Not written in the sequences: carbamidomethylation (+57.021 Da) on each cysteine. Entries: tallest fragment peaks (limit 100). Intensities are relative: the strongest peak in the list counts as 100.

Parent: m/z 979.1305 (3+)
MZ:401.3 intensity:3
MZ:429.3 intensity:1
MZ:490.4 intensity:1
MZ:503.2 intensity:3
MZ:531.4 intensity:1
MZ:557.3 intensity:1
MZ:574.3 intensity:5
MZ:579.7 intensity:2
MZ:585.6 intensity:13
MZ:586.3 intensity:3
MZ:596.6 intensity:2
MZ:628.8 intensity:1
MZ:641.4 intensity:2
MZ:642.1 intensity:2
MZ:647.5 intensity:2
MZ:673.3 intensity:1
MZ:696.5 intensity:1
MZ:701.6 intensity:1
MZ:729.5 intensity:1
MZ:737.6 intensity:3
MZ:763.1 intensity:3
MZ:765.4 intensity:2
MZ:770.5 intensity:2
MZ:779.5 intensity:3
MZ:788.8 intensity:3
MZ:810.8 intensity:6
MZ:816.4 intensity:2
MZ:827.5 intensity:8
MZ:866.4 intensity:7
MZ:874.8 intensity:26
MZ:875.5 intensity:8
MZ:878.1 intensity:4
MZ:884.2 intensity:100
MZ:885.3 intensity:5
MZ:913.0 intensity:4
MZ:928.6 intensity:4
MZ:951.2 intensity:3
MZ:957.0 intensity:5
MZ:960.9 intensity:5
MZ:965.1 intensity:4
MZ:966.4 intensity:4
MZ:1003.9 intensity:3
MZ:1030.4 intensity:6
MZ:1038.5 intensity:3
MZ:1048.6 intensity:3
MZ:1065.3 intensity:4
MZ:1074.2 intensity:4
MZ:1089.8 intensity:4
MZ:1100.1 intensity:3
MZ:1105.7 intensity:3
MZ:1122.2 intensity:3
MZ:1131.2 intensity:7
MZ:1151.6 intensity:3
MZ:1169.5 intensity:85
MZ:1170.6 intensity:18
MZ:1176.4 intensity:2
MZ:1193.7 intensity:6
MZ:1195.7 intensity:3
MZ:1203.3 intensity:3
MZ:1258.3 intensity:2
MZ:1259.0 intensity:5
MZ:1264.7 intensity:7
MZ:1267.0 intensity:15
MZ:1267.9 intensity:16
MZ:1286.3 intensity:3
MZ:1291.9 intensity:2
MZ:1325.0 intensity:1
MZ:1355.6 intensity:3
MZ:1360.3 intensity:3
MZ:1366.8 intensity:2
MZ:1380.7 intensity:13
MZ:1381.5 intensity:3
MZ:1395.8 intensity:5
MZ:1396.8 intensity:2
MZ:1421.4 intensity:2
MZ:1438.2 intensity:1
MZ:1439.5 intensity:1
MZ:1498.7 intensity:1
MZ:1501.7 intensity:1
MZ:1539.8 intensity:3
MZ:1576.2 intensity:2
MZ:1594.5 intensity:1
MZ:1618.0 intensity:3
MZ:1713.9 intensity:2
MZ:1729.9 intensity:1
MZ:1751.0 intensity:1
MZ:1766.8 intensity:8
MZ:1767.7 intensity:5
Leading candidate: SVEERDSGSFVAFQNIPGSELM[Oxidation]SSFAK
Estimated confidence: 25%
Other possibilities: SVEERDSGSFVAFQNIP[Oxidation]GSELMSSFAK, 5%; something else, 70%
Too few site-determining ions to place the modification firmly.
Fragment assignments (first sequence): 928.6 is y8; 1169.5 is y11; 585.6 is y11²⁺; 763.1 is y14²⁺; 1038.5 is y19²⁺; 1193.7 is b11; 1539.8 is b14; 770.5 is b14²⁺; 1766.8 is b16; 884.2 is b16²⁺; 960.9 is b18²⁺; 1286.3 is b24²⁺; 1151.6 is y11-H2O; 1176.4 is b11-NH3; 1170.6 is y11 iso1; 1767.7 is b16 iso1

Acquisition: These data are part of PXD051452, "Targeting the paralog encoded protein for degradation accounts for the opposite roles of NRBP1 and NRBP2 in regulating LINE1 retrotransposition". The biological source of the sample is Homo sapiens. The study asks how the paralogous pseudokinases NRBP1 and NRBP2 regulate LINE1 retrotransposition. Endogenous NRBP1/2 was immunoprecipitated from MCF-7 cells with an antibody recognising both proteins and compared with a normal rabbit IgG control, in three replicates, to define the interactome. Conditions of this sample: strain: MCF-7; material: cells; extract: immunoprecipitate, in-gel trypsin digest. The digesting enzyme was trypsin. Fragment masses are of low resolution, good to about 0.5 m/z.